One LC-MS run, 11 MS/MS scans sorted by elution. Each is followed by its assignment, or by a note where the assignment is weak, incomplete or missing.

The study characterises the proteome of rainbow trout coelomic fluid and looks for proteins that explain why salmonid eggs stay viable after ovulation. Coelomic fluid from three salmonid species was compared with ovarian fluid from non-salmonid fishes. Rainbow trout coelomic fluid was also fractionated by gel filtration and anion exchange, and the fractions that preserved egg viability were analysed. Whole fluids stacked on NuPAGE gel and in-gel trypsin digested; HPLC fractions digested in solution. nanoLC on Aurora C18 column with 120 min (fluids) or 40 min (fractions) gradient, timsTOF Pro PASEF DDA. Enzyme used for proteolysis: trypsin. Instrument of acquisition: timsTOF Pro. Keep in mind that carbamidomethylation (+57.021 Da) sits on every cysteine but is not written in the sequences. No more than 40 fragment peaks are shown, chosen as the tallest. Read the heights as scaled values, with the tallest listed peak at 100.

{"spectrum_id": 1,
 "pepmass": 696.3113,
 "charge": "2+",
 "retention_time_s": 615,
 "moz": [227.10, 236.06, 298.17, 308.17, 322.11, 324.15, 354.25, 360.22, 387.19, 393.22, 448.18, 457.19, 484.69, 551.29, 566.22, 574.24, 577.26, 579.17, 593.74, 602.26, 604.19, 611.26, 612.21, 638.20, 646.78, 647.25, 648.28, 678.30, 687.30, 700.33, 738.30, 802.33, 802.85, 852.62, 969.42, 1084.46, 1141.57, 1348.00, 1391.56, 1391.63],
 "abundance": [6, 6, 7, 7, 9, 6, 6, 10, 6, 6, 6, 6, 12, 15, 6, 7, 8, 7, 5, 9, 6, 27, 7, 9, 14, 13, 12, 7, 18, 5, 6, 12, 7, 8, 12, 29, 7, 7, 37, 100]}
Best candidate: VAHDDTSDSAAFR
P(correct): 0.99
Precursor mass error: -2.4 ppm
Share of listed intensity explained: 28%
Bond coverage: 6 of 12
Peak identities: 308.17 is b3; 393.22 is y3; 551.29 is y5; 602.26 is y11-H2O++; 611.26 is y11++; 646.78 is y12++; 687.30 is parent-H2O++; 969.42 is y9; 1084.46 is y10

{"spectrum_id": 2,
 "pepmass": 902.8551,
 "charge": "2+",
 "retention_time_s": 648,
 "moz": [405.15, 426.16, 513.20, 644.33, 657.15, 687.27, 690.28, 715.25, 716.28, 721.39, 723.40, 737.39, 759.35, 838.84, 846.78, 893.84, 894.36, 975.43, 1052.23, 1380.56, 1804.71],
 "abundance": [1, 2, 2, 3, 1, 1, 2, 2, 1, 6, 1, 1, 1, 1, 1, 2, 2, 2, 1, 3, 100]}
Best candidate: (-17.03)-QGAADSDSDTDDDRPEK
P(correct): 0.90
Precursor mass error: -4.1 ppm
Share of listed intensity explained: 87%
Bond coverage: 6 of 16
Peak identities: 426.16 is b5; 513.20 is b6; 644.33 is y5; 690.28 is y12++; 715.25 is b8; 759.35 is y6; 838.84 is y16-NH3++; 893.84 is parent-H2O++; 894.36 is parent-NH3++; 975.43 is y8; 1804.71 is parent

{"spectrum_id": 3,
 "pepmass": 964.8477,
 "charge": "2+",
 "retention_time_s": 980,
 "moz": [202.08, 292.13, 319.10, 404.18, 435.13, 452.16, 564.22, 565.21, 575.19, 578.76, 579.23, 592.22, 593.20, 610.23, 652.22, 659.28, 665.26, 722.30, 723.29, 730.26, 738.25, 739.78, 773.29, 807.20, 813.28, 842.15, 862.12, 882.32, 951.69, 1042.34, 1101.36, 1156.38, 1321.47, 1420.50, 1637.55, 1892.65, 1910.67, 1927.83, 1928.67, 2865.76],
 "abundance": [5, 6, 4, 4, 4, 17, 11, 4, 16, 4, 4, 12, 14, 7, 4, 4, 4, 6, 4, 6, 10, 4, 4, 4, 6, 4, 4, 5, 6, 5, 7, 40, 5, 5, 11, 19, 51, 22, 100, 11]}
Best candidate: QYCGTYGGCCGTCDNR
P(correct): 0.99
Precursor mass error: +5.3 ppm
Share of listed intensity explained: 59%
Bond coverage: 11 of 15
Protein: Shisa N-terminal domain-containing protein (A0A674E305)
Position in protein: 32-47
Peak identities: 292.13 is b2; 319.10 is internal CGT; 404.18 is y3; 435.13 is b3-NH3; 452.16 is b3; 564.22 is y4; 592.22 is b5-H2O; 593.20 is b5-NH3; 610.23 is b5; 665.26 is y5; 722.30 is y6; 730.26 is y13-H2O++; 773.29 is b6; 813.28 is b7-NH3; 882.32 is y7; 1042.34 is y8; 1156.38 is y10; 1420.50 is y12; 1637.55 is y14; 1928.67 is parent

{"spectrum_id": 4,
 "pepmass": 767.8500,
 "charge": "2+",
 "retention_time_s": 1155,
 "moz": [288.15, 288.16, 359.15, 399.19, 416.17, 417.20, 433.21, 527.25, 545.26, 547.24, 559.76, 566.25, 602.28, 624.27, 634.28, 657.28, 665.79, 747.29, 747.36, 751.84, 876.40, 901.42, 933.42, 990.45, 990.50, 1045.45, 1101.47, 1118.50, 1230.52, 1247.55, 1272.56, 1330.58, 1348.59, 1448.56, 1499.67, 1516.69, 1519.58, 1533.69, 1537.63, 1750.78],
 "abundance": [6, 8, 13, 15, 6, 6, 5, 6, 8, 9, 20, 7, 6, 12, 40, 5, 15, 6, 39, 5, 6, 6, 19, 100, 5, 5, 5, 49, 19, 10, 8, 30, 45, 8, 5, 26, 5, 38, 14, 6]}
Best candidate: SVTEQGGELSNEER
P(correct): 0.99
Precursor mass error: -3.4 ppm
Share of listed intensity explained: 77%
Bond coverage: 10 of 13
Peak identities: 288.16 is b3; 359.15 is internal TEQ; 399.19 is b4-H2O; 416.17 is y3-NH3; 417.20 is b4; 433.21 is y3; 527.25 is b5-H2O; 545.26 is b5; 547.24 is y4; 559.76 is y10++; 602.28 is b6; 624.27 is y11++; 634.28 is y5; 665.79 is y12-H2O++; 747.36 is y6; 876.40 is y7; 901.42 is b9; 933.42 is y8; 990.45 is y9; 1101.47 is y10-NH3; 1118.50 is y10; 1230.52 is y11-NH3; 1247.55 is y11; 1330.58 is y12-H2O; 1348.59 is y12

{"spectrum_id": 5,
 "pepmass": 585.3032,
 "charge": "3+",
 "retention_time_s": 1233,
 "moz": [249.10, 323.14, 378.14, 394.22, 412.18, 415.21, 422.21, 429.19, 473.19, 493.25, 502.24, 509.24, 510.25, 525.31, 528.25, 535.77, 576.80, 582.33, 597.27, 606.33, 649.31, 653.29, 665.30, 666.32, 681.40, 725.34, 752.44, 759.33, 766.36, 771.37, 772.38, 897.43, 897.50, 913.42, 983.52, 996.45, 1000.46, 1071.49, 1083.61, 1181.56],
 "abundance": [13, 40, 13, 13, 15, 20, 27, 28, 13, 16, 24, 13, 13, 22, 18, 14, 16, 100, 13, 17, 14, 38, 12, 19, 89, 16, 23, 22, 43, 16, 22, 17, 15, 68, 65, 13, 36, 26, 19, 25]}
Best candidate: SGVYQHVSGSAVGGHAIK
P(correct): 0.90
Precursor mass error: -1.7 ppm
Share of listed intensity explained: 38%
Bond coverage: 5 of 17
Peak identities: 323.14 is internal GGHA; 429.19 is internal YQH; 525.31 is y5; 528.25 is internal VYQH; 582.33 is y6; 681.40 is y7; 752.44 is y8; 771.37 is b7; 983.52 is y11

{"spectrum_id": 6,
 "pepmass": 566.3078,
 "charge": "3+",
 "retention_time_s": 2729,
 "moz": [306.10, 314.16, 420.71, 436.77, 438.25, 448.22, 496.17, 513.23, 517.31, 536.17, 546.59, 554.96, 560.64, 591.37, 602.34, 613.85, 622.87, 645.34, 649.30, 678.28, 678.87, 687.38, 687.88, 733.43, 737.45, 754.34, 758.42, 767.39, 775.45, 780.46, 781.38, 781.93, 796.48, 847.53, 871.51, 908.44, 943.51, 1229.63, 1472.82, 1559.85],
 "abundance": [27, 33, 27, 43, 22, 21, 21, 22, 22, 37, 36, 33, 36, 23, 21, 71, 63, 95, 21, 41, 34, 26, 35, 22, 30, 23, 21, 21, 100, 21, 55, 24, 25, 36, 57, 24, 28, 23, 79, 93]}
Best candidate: HSVEGEGIILFRPSR
P(correct): 0.90
Precursor mass error: -2.4 ppm
Share of listed intensity explained: 50%
Bond coverage: 5 of 14
Peak identities: 560.64 is parent-NH3+++; 613.85 is y11-H2O++; 622.87 is y11++; 645.34 is y5-NH3; 678.28 is b7-H2O; 678.87 is y12-NH3++; 687.38 is y12++; 687.88 is y12++ isotope; 758.42 is y6-NH3; 775.45 is y6; 871.51 is y7-NH3; 1472.82 is y13; 1559.85 is y14

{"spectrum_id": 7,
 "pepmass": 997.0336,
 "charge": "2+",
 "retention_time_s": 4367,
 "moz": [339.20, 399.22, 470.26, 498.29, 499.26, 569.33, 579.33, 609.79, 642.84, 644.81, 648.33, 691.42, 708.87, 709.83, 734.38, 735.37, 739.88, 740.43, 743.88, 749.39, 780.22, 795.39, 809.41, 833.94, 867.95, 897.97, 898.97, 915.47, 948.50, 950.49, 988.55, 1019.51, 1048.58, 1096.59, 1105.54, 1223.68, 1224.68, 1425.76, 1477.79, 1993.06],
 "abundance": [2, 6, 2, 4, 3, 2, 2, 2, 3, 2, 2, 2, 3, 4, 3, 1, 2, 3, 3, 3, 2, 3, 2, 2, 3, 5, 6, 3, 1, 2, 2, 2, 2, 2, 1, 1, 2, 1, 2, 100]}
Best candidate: VVEAVANSKFEELSMVLK
P(correct): 0.90
Precursor mass error: -3.8 ppm
Share of listed intensity explained: 67%
Bond coverage: 7 of 17
Protein: Vitellogenin (LOC115192166, A0A674F724)
Position in protein: 461-478
Peak identities: 399.22 is b4; 498.29 is b5; 569.33 is b6; 708.87 is b13++; 739.88 is y13-NH3++; 743.88 is b14-NH3++; 897.97 is y16++; 915.47 is b17-NH3++; 948.50 is y8; 1223.68 is y10; 1477.79 is y13-H2O; 1993.06 is parent

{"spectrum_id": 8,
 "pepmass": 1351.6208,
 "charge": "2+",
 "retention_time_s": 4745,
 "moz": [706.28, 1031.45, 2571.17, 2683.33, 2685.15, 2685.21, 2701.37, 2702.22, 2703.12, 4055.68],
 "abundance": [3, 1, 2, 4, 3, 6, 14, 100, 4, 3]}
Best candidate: KEYLTLCEVEVYGSPLDGTGPTCN
P(correct): 0.60
Peak identities: 706.28 is y7; 1031.45 is y10; 2702.22 is parent

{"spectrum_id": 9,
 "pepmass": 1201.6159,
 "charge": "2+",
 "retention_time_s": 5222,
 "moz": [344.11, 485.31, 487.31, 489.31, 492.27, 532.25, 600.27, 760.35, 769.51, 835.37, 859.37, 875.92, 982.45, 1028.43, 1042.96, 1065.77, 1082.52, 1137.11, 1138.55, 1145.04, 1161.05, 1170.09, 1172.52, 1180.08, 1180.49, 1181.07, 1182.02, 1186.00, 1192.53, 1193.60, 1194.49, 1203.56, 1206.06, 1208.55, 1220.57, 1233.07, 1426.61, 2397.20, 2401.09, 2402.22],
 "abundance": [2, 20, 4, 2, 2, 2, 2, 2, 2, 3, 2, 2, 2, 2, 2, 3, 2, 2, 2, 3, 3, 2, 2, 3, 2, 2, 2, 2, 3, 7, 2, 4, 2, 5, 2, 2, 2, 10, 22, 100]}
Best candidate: AQLFVGCEEINISEIDVPIQK
P(correct): 0.60
Peak identities: 485.31 is y4; 2402.22 is parent

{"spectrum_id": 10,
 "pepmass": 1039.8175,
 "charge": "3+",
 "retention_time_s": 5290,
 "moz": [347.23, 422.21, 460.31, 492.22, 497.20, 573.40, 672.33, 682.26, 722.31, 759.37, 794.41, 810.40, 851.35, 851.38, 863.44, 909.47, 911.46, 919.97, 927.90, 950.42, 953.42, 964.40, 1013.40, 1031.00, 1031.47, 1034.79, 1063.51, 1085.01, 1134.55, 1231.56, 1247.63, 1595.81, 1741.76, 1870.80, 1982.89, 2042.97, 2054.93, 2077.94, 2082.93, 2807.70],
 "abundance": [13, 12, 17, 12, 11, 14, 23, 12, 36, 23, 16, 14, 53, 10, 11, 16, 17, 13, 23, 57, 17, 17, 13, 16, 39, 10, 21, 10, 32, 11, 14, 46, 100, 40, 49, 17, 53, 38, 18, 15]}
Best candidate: IISGYIM(+15.99)MTGM(+15.99)YYNAELAIVETECNAK
P(correct): 0.55
Not ruled out: IISGYIM(+15.99)M(+15.99)TGMYYNAELAIVETECNAK 0.35
The peaks do not settle the modification site.
Protein: Alpha-2-HS-glycoprotein-like (ahsg1, A0A674ANR5)
Position in protein: 192-218
Peak identities, taking the likeliest candidate: 492.22 is y4; 722.31 is y6; 794.41 is b7; 851.35 is y7; 950.42 is y8; 1063.51 is y9; 1134.55 is y10; 1247.63 is y11; 1741.76 is b15; 1870.80 is b16; 2054.93 is b18

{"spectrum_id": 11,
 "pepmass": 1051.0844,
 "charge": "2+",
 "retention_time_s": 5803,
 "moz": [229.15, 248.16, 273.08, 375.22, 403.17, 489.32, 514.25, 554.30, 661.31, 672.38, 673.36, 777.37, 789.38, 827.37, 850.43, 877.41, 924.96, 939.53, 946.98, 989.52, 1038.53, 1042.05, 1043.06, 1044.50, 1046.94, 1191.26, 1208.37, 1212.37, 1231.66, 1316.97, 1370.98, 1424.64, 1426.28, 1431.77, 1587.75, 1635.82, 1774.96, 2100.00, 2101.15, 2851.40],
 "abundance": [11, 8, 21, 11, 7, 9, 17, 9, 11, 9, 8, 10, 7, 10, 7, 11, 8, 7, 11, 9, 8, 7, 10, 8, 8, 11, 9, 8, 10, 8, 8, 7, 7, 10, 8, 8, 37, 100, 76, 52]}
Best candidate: VNLPFVSLELSQELLGNTK
P(correct): 0.90
Precursor mass error: +3.6 ppm
Share of listed intensity explained: 26%
Bond coverage: 5 of 18
Peak identities: 248.16 is y2; 554.30 is b5-NH3; 989.52 is y9; 1231.66 is y11; 1431.77 is y13; 1774.96 is y16; 2101.15 is parent
Likely also present: DVADLFQSAVCSSETLVEK [z=2] - 375.22 is y3; 514.25 is b5; 661.31 is b6; 789.38 is b7